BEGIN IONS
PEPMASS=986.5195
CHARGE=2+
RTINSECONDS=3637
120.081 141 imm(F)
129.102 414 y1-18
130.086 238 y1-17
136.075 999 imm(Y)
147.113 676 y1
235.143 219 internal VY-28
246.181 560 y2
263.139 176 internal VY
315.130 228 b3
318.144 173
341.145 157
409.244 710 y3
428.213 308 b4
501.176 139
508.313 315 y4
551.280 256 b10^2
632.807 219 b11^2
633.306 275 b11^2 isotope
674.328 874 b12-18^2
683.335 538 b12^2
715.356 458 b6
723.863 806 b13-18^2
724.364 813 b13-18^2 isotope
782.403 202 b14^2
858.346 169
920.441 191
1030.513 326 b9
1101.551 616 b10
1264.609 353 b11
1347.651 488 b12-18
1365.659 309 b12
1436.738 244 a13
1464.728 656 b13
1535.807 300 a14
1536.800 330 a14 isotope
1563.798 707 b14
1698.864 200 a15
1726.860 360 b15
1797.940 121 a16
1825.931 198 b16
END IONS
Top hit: [Acetyl]-ASNIMRPAFAYTVVYVK 99%
Mods: acetylation on the N-terminus
Elemental formula: C92H142N22O24S
Precursor mass error: -2.2 ppm
Matched intensity: 95%
Bond coverage: 11 of 16
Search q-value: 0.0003
Residues whose order the peaks leave open: A1-N3, M5-R6, P7-F9

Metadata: Protein cleavage by trypsin. Fragmentation was carried out by HCD, with Orbitrap Exploris 480 as the instrument.